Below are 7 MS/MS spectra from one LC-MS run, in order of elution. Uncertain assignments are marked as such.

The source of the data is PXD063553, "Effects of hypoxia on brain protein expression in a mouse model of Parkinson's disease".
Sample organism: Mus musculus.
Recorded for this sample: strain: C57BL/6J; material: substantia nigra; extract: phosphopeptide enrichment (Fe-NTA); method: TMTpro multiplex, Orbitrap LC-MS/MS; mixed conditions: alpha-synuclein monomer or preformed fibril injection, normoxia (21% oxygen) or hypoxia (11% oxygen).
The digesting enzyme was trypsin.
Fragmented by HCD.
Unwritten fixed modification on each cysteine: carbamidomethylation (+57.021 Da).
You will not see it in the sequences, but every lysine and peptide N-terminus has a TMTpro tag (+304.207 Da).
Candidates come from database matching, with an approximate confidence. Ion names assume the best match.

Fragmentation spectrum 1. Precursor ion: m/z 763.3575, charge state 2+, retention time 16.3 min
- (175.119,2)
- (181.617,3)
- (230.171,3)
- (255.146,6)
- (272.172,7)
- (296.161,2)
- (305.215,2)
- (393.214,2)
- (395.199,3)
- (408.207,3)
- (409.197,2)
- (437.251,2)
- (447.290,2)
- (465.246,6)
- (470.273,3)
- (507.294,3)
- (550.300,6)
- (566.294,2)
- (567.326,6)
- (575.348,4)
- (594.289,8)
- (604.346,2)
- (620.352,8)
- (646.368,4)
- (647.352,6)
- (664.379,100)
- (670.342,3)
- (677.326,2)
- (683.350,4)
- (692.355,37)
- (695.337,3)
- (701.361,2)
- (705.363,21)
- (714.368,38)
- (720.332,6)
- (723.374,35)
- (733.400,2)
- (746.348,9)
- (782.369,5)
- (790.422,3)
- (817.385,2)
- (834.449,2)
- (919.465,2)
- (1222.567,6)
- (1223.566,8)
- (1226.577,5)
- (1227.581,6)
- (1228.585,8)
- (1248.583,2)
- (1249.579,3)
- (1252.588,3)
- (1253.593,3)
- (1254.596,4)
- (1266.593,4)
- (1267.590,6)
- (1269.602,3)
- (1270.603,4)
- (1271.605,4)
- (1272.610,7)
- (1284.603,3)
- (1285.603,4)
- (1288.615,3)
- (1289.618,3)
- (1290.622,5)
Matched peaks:
ion	m/z
y6	664.379
prec-98^2	714.368
b2	594.289
y2	272.172
y5	567.326
y2-17	255.146
y5-17	550.300
b1	465.246
y6-17	647.352
y6-18	646.368
y4	470.273
b3	695.337
y8-98	834.449
y1	175.119
y7-98	733.400
a2	566.294
whole tag	305.215
a1	437.251
internal-PPPT	393.214
internal-PPT	296.161
b3-18	677.326
First choice: CETS(ph)PPPTPR (99%)
Calculated mass: 1524.6968 Da
Neutral mass: 1524.700 Da

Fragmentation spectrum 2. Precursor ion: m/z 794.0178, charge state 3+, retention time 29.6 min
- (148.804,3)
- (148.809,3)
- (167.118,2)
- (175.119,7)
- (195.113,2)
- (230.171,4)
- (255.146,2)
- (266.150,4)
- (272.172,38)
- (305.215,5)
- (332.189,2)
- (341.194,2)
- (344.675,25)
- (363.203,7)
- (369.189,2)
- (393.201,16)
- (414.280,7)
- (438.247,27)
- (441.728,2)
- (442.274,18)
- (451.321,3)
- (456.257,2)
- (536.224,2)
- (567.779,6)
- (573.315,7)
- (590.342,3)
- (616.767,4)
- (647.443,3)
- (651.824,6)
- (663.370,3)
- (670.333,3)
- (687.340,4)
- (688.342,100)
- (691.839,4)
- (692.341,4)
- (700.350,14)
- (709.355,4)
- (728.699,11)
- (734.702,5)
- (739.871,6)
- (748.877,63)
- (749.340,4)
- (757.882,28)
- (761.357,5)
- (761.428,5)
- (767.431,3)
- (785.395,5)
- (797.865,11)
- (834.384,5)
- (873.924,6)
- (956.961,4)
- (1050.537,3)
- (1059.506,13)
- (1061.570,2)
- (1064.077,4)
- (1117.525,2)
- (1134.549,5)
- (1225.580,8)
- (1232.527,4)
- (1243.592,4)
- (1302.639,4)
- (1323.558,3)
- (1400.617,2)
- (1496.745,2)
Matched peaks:
ion	m/z
b3	688.342
y2	272.172
y4-98	438.247
b3^2	344.675
b1	442.274
b4^2	393.201
y14-98^2	797.865
b2	573.315
a1	414.280
internal-PPPA	363.203
y1	175.119
b13-98^2	873.924
b11^2	761.357
b4	785.395
whole tag	305.215
y10-98^2	616.767
y13-98^2	749.340
internal-PPA	266.150
y10-98	1232.527
b7	1050.537
b3-18	670.333
internal-PP	195.113
y2-17	255.146
y4	536.224
b5^2	441.728
y12-98	1400.617
internal-PP-28	167.118
y3-98	341.194
First choice: HMDPPPAPMQDRS(ph)PS(ph)PR (99%)
Calculated mass: 2379.0227 Da
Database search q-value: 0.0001
Neutral mass: 2379.032 Da

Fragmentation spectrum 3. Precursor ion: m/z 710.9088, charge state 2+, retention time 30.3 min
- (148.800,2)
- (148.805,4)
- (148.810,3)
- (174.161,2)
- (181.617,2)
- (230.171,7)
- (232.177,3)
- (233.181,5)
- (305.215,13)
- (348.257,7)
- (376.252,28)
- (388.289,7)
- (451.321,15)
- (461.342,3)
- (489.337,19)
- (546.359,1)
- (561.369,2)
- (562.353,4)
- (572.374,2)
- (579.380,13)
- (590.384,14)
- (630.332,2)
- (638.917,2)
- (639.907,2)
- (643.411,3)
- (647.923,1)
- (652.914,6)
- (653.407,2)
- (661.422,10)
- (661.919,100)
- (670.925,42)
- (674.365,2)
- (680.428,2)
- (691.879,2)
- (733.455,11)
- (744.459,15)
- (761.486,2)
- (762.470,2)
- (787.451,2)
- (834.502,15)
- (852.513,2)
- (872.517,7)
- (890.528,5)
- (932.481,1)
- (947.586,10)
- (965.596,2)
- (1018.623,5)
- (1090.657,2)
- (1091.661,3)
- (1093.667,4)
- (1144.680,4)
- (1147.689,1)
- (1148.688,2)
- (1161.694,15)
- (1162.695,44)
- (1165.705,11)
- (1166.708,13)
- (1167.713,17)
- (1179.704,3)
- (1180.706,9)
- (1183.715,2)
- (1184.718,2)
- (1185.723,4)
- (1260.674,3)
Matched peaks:
ion	m/z
prec-98^2	661.919
b1	376.252
b2	489.337
y6-98	834.502
y1	451.321
whole tag	305.215
y7-98	947.586
b7-98	872.517
a1	348.257
a2	461.342
b3	546.359
y6	932.481
First choice: ALGSGIS(ph)K (50%); ALGS(ph)GISK (40%)
The doubt is over which residue is modified.
Neutral mass: 1419.803 Da

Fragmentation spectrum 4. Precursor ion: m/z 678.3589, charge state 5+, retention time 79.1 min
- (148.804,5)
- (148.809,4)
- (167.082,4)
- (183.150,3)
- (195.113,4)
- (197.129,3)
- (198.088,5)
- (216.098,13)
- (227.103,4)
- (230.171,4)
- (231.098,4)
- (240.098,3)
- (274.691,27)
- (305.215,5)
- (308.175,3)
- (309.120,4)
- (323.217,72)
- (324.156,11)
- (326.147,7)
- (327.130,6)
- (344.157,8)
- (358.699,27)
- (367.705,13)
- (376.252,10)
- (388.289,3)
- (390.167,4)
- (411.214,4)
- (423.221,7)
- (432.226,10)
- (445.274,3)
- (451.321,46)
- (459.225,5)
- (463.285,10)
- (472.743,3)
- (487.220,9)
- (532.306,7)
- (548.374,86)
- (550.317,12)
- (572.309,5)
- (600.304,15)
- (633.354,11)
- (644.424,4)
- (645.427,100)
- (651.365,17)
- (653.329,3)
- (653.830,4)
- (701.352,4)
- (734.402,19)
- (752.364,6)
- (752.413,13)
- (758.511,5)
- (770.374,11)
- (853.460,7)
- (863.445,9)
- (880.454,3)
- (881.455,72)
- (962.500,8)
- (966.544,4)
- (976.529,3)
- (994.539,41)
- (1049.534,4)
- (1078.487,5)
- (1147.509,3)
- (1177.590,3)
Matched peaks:
ion	m/z
y3	645.427
y2	548.374
b6	881.455
y3^2	323.217
y1	451.321
b7	994.539
y2^2	274.691
b5-18	734.402
b4	651.365
internal-PPEYL	600.304
internal-SQ	216.098
b5	752.413
b3	550.317
b4-18	633.354
internal-PPE	324.156
b1	376.252
b2	463.285
internal-PPEY	487.220
b6-18	863.445
internal-SQQ	344.157
a6	853.460
b3-18	532.306
internal-SQQ-18	326.147
y4	758.511
whole tag	305.215
internal-SQ-18	198.088
a7	966.544
internal-TE	231.098
internal-PEY	390.167
internal-PPEYLT	701.352
internal-PP	195.113
internal-PE	227.103
b7-18	976.529
b2-18	445.274
First choice: ASSTTELPPEYLTS(ph)PLSQQSQLPPK (45%); ASSTTELPPEYLTSPLSQQS(ph)QLPPK (25%); ASSTTELPPEYLTSPLS(ph)QQSQLPPK (10%); none of these (20%)
The doubt is over which residue is modified.
Neutral mass: 3386.758 Da

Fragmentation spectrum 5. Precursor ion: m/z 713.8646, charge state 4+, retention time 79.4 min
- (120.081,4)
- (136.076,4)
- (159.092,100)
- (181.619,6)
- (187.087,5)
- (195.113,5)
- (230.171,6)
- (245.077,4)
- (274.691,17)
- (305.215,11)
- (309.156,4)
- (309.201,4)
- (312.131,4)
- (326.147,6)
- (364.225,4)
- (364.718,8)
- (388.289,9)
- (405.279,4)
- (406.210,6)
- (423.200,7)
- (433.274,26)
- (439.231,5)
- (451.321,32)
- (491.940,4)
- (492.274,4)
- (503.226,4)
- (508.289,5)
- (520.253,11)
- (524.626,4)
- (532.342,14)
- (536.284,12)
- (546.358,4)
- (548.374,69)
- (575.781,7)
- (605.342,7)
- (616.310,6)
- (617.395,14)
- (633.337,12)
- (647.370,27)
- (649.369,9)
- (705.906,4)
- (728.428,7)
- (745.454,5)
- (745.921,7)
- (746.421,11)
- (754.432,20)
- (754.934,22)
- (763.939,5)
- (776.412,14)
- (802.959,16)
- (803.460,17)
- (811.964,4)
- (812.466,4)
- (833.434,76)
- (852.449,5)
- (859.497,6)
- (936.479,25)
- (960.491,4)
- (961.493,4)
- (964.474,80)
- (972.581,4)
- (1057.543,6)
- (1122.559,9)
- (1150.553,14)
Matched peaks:
ion	m/z
immonium W	159.092
b6	964.474
b5	833.434
y2	548.374
y1	451.321
b3	647.370
b1	433.274
y13-17^2	936.479
y11-98^2 M+1	754.934
y11-98^2	754.432
y2^2	274.691
y12-98^2 M+1	803.460
y12-98^2	802.959
b2	532.342
b7	1150.553
b4	776.412
y3-98	617.395
internal-PPNNL	536.284
internal-PPPNNL	633.337
whole tag	305.215
internal-PPPNN	520.253
a7	1122.559
internal-PPNNLL	649.369
internal-PPNN	423.200
internal-PNN	326.147
y5-98	859.497
internal-PPPN	406.210
internal-PNNL	439.231
y4-98	745.454
internal-PP	195.113
y6-98	972.581
a1	405.279
internal-DE	245.077
internal-PPN	309.156
y3-98^2	309.201
y10-98^2	705.906
First choice: QVDEGMWPPPNNLLNQS(ph)PK (99%)
Calculated mass: 2851.4225 Da
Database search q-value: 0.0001
Neutral mass: 2851.429 Da

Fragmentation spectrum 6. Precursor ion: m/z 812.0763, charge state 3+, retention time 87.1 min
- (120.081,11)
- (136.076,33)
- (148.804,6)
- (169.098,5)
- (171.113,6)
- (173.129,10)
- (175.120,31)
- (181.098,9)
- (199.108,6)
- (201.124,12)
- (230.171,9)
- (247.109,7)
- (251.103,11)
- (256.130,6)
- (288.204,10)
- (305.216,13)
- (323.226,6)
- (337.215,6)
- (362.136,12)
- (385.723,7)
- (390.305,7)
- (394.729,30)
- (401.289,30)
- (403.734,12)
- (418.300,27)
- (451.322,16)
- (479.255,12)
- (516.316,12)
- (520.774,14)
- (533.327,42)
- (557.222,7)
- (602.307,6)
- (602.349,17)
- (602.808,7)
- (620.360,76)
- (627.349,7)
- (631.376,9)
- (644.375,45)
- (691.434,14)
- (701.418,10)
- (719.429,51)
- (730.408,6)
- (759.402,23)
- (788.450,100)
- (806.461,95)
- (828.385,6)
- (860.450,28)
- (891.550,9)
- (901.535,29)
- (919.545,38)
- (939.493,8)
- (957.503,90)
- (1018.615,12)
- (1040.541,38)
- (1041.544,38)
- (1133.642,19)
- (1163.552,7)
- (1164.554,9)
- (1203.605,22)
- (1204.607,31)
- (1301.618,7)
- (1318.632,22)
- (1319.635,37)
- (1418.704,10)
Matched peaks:
ion	m/z
b5-18	788.450
b5	806.461
y8	957.503
b3	620.360
b4	719.429
y5	644.375
b2	533.327
y9-98	1040.541
y9-98 M+1	1041.544
b6	919.545
immonium Y	136.076
y10-98 M+1	1204.607
y1	175.120
y3	401.289
b6-18	901.535
y7	860.450
b1	418.300
y6	759.402
y10-98	1203.605
y11-98	1318.632
b8	1133.642
b3-18	602.349
y9-98^2	520.774
a4	691.434
whole tag	305.216
internal-SL	201.124
b7	1018.615
y8^2	479.255
y4	516.316
y2	288.204
internal-SL-28	173.129
b4-18	701.418
a6	891.550
internal-PT-18	181.098
y8-18	939.493
a1	390.305
internal-PTDQD	557.222
y10-98^2 M+1	602.808
y5-17	627.349
internal-PT	199.108
y10-98^2	602.307
internal-PT-28	171.113
First choice: IDSVSLVDYT(ph)PTDQDLLR (99%)
Calculated mass: 2433.2001 Da
Neutral mass: 2433.207 Da

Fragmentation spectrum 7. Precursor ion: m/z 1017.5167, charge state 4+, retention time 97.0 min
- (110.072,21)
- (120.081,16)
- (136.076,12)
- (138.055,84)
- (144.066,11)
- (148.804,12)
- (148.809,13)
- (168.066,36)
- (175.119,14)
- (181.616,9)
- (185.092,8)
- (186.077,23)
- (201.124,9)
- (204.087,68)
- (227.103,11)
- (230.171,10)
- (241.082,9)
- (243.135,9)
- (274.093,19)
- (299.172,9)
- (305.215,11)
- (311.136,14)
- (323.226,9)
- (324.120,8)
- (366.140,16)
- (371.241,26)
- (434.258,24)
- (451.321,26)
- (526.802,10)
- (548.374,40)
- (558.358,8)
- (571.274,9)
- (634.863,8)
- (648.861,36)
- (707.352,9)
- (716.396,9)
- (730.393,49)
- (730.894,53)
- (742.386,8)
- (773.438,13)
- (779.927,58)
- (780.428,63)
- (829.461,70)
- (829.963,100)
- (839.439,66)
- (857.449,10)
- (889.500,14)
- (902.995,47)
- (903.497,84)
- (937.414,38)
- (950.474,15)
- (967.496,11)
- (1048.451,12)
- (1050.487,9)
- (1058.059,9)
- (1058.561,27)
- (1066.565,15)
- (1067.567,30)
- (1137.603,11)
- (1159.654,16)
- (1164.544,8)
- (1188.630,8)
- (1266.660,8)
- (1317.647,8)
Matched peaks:
ion	m/z
b12^2 M+1	829.963
b13^2 M+1	903.497
b12^2	829.461
y8-98	839.439
b11^2 M+1	780.428
b11^2	779.927
b10^2 M+1	730.894
b10^2	730.393
b13^2	902.995
y8	937.414
b9^2	648.861
y3	371.241
b1	434.258
immonium H	110.072
b8	1159.654
immonium F	120.081
y10-98	1066.565
y1	175.119
b4	773.438
y9-17	1048.451
immonium Y	136.076
y11-98	1137.603
whole tag	305.215
y9-98	967.496
b17-18^2	1058.059
internal-PSGSLE	571.274
internal-VQA	299.172
y10	1164.544
y7-98	742.386
First choice: EPLELTTAHYVVFPSGSLEETVQAVQPSSQS(ph)PVR (65%); EPLELTTAHYVVFPSGSLEETVQAVQPSS(ph)QSPVR (15%); EPLELTTAHYVVFPSGSLEETVQAVQPS(ph)SQSPVR (10%)
The doubt is over which residue is modified.
Neutral mass: 4066.038 Da